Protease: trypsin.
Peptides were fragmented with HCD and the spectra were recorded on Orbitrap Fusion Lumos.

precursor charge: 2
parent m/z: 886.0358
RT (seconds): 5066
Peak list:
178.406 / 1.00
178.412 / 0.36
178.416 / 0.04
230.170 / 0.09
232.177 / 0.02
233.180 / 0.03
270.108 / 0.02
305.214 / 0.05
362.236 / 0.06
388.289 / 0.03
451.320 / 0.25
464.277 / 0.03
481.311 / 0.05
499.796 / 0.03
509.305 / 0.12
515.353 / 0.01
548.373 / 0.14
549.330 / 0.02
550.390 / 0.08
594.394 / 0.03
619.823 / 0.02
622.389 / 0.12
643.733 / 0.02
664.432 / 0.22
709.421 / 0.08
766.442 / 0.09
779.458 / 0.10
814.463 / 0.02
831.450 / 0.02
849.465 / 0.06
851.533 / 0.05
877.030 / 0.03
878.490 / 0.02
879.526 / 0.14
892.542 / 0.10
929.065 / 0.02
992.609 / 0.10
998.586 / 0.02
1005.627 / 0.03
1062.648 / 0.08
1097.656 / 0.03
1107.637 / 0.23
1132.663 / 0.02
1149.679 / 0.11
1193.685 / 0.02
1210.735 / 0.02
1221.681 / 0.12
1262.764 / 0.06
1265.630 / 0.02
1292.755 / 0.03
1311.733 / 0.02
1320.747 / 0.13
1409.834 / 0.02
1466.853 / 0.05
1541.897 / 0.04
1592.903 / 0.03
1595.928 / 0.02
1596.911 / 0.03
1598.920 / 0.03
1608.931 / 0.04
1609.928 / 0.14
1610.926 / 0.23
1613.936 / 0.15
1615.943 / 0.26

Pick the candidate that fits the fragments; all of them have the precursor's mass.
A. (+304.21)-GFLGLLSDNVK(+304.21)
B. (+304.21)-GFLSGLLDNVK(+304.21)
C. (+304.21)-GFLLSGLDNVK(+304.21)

B.

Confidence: 99%
Fragment matches: 305.214 whole tag, 362.236 b1, 451.320 y1, 481.311 a2, 509.305 b2, 550.390 y2, 594.394 a3, 622.389 b3, 664.432 y3, 709.421 b4, 766.442 b5, 779.458 y4, 851.533 a6, 877.030 p-18(2+), 879.526 b6, 892.542 y5, 992.609 b7, 1005.627 y6, 1062.648 y7, 1107.637 b8, 1132.663 y8-17, 1149.679 y8, 1193.685 a9, 1221.681 b9, 1262.764 y9, 1292.755 a10, 1320.747 b10, 1409.834 y10